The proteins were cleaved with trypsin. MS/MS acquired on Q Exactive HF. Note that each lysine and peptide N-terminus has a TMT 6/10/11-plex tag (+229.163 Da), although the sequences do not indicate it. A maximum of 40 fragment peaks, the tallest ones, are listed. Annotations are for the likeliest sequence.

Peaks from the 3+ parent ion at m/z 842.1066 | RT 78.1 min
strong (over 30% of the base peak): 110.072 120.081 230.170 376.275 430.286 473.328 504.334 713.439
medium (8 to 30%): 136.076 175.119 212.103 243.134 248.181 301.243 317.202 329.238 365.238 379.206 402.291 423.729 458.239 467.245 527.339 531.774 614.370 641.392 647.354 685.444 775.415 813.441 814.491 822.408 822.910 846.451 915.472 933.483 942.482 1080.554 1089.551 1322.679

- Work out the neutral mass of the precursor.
  Using (m/z − 1.00728) × 3, the mass is 2523.298 Da.

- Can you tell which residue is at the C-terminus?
  K = lysine.

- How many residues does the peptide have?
  Residues: 19.

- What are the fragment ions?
  376.275: y1 +K
504.334: y2 +Q
641.392: y3 +H
813.441: y5 +GD
942.482: y6 +E
1089.551: y7 +F
647.354: b5
775.415: b6 +Q
846.451: b7 +A
933.483: b8 +S
1080.554: b9 +F
1322.679: b11 +LE
915.472: b8-H2O
243.134: internal-LE
110.072: immonium H
120.081: immonium F
230.170: tag ion

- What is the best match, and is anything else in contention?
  {"GTTGTQASFLELFEGDHQK": "confident"}

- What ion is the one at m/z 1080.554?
  The signal at m/z 1080.554 corresponds to b9, namely the first 9 residues (GTTGTQASF), charge 1+.

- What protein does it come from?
  Adenylosuccinate lyase (K9K2I6), residues 170 to 188.

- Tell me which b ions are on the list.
  b5, b6, b7, b8, b9 and b11.

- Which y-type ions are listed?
  y1, y2, y3, y5, y6 and y7.